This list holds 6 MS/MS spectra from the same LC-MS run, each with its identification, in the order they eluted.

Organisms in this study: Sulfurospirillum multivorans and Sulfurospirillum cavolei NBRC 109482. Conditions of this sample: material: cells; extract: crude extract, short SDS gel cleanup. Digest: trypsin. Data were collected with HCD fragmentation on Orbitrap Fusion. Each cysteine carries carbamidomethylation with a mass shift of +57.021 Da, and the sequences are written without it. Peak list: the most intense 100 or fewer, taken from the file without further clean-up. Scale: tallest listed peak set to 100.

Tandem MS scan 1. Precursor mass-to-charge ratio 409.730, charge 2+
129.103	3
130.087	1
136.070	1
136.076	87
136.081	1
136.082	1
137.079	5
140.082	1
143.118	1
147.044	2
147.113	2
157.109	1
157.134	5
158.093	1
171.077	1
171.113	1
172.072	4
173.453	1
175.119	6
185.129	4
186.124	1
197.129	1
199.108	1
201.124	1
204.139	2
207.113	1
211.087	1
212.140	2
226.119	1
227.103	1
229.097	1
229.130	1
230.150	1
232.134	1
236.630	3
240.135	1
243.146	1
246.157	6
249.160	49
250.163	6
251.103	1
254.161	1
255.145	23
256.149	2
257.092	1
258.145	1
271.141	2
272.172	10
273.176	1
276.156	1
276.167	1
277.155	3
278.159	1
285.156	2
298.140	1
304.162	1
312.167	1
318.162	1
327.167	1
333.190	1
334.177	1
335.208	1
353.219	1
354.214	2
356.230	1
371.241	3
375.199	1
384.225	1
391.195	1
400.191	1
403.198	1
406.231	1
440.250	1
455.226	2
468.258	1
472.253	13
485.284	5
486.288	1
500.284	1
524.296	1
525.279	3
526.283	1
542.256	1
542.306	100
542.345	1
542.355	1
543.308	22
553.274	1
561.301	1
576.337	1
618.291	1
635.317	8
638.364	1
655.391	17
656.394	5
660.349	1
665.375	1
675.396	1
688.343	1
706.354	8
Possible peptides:
#1 YIGNVPR: secure
Mods: none | Calculated mass: 817.4446 Da
Fragment assignments: 175.119 y1; 272.172 y2; 371.241 y3; 485.284 y4; 243.146 y4(2+); 542.306 y5; 655.391 y6; 277.155 b2; 334.177 b3; 157.109 y1-H2O; 158.093 y1-NH3; 254.161 y2-H2O; 255.145 y2-NH3; 354.214 y3-NH3; 468.258 y4-NH3; 525.279 y5-NH3; 638.364 y6-NH3; 249.160 a2; 143.118 int(IG-CO); 171.113 int(IG); 172.072 int(GN); 197.129 int(VP); 271.141 int(GNV); 285.156 int(IGN); 384.225 int(IGNV); 136.076 imm Y; 137.079 imm Y iso1; 250.163 a2 iso1; 256.149 y2-NH3 iso1; 273.176 y2 iso1; 278.159 b2 iso1; 486.288 y4 iso1; 526.283 y5-NH3 iso1; 543.308 y5 iso1; 656.394 y6 iso1

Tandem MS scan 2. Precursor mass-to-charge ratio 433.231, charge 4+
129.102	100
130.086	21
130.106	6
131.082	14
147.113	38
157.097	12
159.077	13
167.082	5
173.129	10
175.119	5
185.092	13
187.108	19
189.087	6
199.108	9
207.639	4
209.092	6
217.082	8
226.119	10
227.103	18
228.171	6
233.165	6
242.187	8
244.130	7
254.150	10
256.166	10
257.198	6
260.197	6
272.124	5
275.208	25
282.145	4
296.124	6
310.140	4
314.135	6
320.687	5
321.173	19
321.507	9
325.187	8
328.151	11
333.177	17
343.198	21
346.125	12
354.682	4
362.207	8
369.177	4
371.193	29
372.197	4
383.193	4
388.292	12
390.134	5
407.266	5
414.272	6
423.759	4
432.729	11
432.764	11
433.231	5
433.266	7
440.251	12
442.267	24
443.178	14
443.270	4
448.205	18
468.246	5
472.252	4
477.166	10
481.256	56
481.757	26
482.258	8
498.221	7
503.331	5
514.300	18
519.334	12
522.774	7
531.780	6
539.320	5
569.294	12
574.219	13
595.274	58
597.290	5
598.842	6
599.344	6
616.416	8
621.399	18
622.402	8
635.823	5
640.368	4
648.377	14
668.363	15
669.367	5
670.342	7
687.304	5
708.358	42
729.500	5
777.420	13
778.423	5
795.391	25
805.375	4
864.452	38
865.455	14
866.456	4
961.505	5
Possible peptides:
#1 VKDVPETPSEEMIKK: secure
Mods: none | Calculated mass: 1728.8968 Da | Protein match: Trigger factor (tig, A0AA86APX4) | Position in protein: 247-261
Fragment assignments: 147.113 y1; 275.208 y2; 388.292 y3; 519.334 y4; 648.377 y5; 777.420 y6; 864.452 y7; 961.505 y8; 481.256 y8(2+); 321.173 y8(3+); 531.780 y9(2+); 228.171 b2; 343.198 b3; 442.267 b4; 539.320 b5; 668.363 b6; 129.102 y1-H2O; 130.086 y1-NH3; 257.198 y2-H2O; 472.252 y8-H2O(2+); 522.774 y9-H2O(2+); 635.823 y11-H2O(2+); 325.187 b3-H2O; 468.246 b9-H2O(2+); 597.290 b11-H2O(2+); 414.272 a4; 640.368 a6; 433.231 precursor(4+); 865.455 precursor(2+); 296.124 int(PSE-H2O); 310.140 int(PET-H2O); 314.135 int(PSE); 328.151 int(PET); 346.125 int(SEE); 390.134 int(EEM); 440.251 int(KDVP); 443.178 int(PSEE); 477.166 int(SEEM); 574.219 int(PSEEM); 687.304 int(PSEEMI); 130.106 y1-H2O iso1; 321.507 y8(3+) iso1; 443.270 b4 iso1; 481.757 y8(2+) iso1; 482.258 y8(2+) iso2; 669.367 b6 iso1; 778.423 y6 iso1

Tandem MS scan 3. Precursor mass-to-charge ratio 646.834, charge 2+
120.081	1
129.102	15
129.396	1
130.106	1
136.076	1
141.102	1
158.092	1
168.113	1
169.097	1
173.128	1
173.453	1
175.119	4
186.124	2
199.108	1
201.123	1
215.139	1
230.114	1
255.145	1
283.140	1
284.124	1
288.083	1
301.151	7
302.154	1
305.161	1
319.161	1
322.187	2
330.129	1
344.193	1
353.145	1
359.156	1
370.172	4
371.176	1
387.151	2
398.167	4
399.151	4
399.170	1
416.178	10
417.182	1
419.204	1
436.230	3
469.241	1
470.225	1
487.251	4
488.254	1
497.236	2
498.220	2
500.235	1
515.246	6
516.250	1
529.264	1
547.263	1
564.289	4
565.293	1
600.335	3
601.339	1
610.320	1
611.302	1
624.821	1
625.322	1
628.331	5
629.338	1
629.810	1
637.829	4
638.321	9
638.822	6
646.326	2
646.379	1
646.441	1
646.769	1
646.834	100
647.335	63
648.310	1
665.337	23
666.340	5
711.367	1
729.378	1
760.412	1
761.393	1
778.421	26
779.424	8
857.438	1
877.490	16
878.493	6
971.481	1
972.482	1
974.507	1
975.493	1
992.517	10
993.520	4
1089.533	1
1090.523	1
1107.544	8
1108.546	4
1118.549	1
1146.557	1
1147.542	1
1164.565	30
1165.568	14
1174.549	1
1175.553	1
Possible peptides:
#1 KGDDVITQNFR: secure
Mods: none | Calculated mass: 1291.6521 Da | Protein match: Lipoprotein (SMUL_0860, A0AA86AM38) | Position in protein: 140-150
Fragment assignments: 175.119 y1; 322.187 y2; 436.230 y3; 564.289 y4; 665.337 y5; 778.421 y6; 877.490 y7; 992.517 y8; 1107.544 y9; 1164.565 y10; 186.124 b2; 301.151 b3; 416.178 b4; 515.246 b5; 628.331 b6; 729.378 b7; 857.438 b8; 971.481 b9; 1118.549 b10; 158.092 y1-NH3; 305.161 y2-NH3; 419.204 y3-NH3; 547.263 y4-NH3; 760.412 y6-H2O; 761.393 y6-NH3; 974.507 y8-H2O; 975.493 y8-NH3; 1089.533 y9-H2O; 1090.523 y9-NH3; 1146.557 y10-H2O; 1147.542 y10-NH3; 168.113 b2-H2O; 169.097 b2-NH3; 283.140 b3-H2O; 284.124 b3-NH3; 398.167 b4-H2O; 399.151 b4-NH3; 497.236 b5-H2O; 498.220 b5-NH3; 610.320 b6-H2O; 611.302 b6-NH3; 711.367 b7-H2O; 487.251 a5; 600.335 a6; 637.829 precursor-H2O(2+); 638.321 precursor-NH3(2+); 646.834 precursor(2+); 215.139 int(IT); 230.114 int(TQ); 288.083 int(GDD); 330.129 int(DDV); 387.151 int(GDDV); 120.081 imm F; 302.154 b3 iso1; 399.170 b4-H2O iso1; 417.182 b4 iso1; 488.254 a5 iso1; 516.250 b5 iso1; 565.293 y4 iso1; 601.339 a6 iso1; 629.338 b6 iso1; 638.822 precursor-NH3(2+) iso1; 647.335 precursor(2+) iso1; 666.340 y5 iso1; 779.424 y6 iso1; 878.493 y7 iso1; 972.482 b9 iso1; 993.520 y8 iso1; 1108.546 y9 iso1; 1165.568 y10 iso1

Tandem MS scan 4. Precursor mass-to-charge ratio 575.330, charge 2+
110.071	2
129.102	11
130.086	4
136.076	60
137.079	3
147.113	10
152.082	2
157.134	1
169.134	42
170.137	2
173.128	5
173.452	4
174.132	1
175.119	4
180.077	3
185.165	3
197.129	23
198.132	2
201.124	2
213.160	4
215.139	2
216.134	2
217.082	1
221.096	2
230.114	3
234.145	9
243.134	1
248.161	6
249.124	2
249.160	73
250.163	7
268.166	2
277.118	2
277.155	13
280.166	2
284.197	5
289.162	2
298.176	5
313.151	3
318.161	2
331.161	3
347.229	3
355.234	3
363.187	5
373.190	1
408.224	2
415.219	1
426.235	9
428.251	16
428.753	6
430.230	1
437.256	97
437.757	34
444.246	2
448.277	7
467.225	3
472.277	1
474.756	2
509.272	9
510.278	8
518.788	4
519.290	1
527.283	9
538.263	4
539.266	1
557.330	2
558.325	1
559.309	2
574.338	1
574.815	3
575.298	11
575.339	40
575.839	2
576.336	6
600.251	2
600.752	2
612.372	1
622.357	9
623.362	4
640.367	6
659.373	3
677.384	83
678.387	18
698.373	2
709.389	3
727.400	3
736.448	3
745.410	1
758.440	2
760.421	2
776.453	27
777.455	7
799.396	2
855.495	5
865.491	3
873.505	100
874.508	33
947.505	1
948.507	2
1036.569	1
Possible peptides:
#1 LYPVTQTISK: secure
Mods: none | Calculated mass: 1148.6441 Da | Protein match: Glucose-1-phosphate thymidylyltransferase (rfbA1, A0AA86AQ47) | Position in protein: 14-23
Fragment assignments: 147.113 y1; 234.145 y2; 347.229 y3; 448.277 y4; 677.384 y6; 776.453 y7; 873.505 y8; 437.256 y8(2+); 1036.569 y9; 518.788 y9(2+); 277.155 b2; 129.102 y1-H2O; 130.086 y1-NH3; 216.134 y2-H2O; 558.325 y5-H2O; 559.309 y5-NH3; 659.373 y6-H2O; 758.440 y7-H2O; 855.495 y8-H2O; 428.251 y8-H2O(2+); 249.160 a2; 169.134 int(PV-CO); 173.128 int(VT-CO); 197.129 int(PV); 201.124 int(VT); 215.139 int(TI); 230.114 int(TQ); 280.166 int(PVT-H2O); 298.176 int(PVT); 313.151 int(TQT-H2O); 331.161 int(TQT); 426.235 int(PVTQ); 430.230 int(VTQT); 444.246 int(TQTI); 527.283 int(PVTQT); 640.367 int(PVTQTI); 136.076 imm Y; 137.079 imm Y iso1; 170.137 int(PV-CO) iso1; 174.132 int(VT-CO) iso1; 198.132 int(PV) iso1; 250.163 a2 iso1; 428.753 y8-H2O(2+) iso1; 437.757 y8(2+) iso1; 519.290 y9(2+) iso1; 678.387 y6 iso1; 777.455 y7 iso1; 874.508 y8 iso1

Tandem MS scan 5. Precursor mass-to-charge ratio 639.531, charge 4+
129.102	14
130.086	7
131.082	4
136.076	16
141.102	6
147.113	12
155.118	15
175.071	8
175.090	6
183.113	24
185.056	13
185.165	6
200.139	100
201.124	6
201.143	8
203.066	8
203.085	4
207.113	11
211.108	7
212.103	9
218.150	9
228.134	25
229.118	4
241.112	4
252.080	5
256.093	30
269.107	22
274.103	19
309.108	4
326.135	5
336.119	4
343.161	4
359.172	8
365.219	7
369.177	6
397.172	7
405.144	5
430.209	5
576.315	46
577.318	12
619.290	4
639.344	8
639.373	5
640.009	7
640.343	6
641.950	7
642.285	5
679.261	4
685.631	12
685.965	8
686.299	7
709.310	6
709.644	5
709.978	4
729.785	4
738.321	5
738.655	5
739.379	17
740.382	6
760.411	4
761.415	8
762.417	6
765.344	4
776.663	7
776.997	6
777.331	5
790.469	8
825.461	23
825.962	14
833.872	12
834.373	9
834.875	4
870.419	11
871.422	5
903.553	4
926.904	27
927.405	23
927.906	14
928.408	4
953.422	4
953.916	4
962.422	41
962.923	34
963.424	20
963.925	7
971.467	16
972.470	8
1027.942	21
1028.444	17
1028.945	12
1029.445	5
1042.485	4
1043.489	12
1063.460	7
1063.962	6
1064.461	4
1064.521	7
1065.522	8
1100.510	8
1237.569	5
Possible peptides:
#1 NLDSAMAGEHYEHETMYPNFAK: secure
Mods: none | Calculated mass: 2554.0893 Da | Protein match: Rubrerythrin (SMUL_1899, A0AA86AMF8) | Position in protein: 111-132
Fragment assignments: 147.113 y1; 218.150 y2; 365.219 y3; 183.113 y3(2+); 576.315 y5; 739.379 y6; 870.419 y7; 971.467 y8; 1100.510 y9; 1237.569 y10; 619.290 y10(2+); 765.344 y12(2+); 833.872 y13(2+); 926.904 y15(2+); 962.422 y16(2+); 641.950 y16(3+); 1027.942 y17(2+); 685.631 y17(3+); 1063.460 y18(2+); 709.310 y18(3+); 738.321 y19(3+); 776.663 y20(3+); 228.134 b2; 343.161 b3; 129.102 y1-H2O; 130.086 y1-NH3; 201.124 y2-NH3; 953.422 y16-H2O(2+); 211.108 b2-NH3; 326.135 b3-NH3; 200.139 a2; 175.071 int(DS-CO); 175.090 int(AM-CO); 185.056 int(DS-H2O); 203.066 int(DS); 203.085 int(AM); 212.103 int(PN); 229.118 int(LD); 256.093 int(DSA-H2O); 274.103 int(DSA); 359.172 int(PNF); 405.144 int(DSAM); 430.209 int(PNFA); 136.076 imm Y; 201.143 a2 iso1; 577.318 y5 iso1; 642.285 y16(3+) iso1; 685.965 y17(3+) iso1; 686.299 y17(3+) iso2; 709.644 y18(3+) iso1; 709.978 y18(3+) iso2; 738.655 y19(3+) iso1; 740.382 y6 iso1; 776.997 y20(3+) iso1; 777.331 y20(3+) iso2; 834.373 y13(2+) iso1; 834.875 y13(2+) iso2; 871.422 y7 iso1; 927.405 y15(2+) iso1; 927.906 y15(2+) iso2; 928.408 y15(2+) iso3; 953.916 y16-H2O(2+) iso1; 962.923 y16(2+) iso1; 963.424 y16(2+) iso2; 963.925 y16(2+) iso3; 972.470 y8 iso1; 1028.444 y17(2+) iso1; 1028.945 y17(2+) iso2; 1029.445 y17(2+) iso3; 1063.962 y18(2+) iso1; 1064.461 y18(2+) iso2

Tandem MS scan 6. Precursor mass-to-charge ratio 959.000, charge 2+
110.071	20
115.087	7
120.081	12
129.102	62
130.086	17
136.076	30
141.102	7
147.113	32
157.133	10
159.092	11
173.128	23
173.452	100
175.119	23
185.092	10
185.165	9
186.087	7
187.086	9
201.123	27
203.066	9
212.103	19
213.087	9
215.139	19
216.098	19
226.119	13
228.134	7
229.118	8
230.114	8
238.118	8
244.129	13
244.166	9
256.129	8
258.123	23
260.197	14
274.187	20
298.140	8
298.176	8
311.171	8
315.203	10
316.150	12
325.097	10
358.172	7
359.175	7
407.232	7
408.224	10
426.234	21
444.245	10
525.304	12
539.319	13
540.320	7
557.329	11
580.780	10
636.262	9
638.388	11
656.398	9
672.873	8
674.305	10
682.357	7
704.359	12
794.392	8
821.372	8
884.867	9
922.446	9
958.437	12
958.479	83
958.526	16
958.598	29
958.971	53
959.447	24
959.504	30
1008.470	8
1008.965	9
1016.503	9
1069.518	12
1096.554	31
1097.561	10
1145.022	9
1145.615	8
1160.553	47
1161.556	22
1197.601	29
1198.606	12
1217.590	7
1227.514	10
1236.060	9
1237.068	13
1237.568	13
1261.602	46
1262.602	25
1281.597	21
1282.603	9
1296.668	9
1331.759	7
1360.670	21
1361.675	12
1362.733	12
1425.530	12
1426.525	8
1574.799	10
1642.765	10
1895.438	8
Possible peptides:
#1 GTAITLVTPIEFHSM[Oxidation]QR: secure
Mods: oxidation on M15 | Calculated mass: 1915.9826 Da | Protein match: RNA helicase (SMUL_2938, A0AA86APR5) | Position in protein: 349-365
Fragment assignments: 175.119 y1; 674.305 y5; 821.372 y6; 1160.553 y9; 580.780 y9(2+); 1261.602 y10; 1360.670 y11; 1574.799 y13; 230.114 b3; 444.245 b5; 557.329 b6; 656.398 b7; 1096.554 y9-CH4SO; 1197.601 y10-CH4SO; 1296.668 y11-CH4SO; 212.103 b3-H2O; 426.234 b5-H2O; 539.319 b6-H2O; 638.388 b7-H2O; 1362.733 b13-H2O; 298.176 int(VTP); 110.071 imm H; 120.081 imm F; 540.320 b6-H2O iso1; 1097.561 y9-CH4SO iso1; 1161.556 y9 iso1; 1198.606 y10-CH4SO iso1; 1262.602 y10 iso1; 1361.675 y11 iso1
Another precursor seems to contribute: LSDSPSCLVYDKNDPDFQMQQM[Oxidation]LK, charge 3, m/z 959.10; its peaks: 147.113 y1; 201.123 b2; 260.197 y2; 316.150 b3; 407.232 y3; 794.392 y6; 922.446 y7; 959.447 b9; 1069.518 y8; 1281.597 y10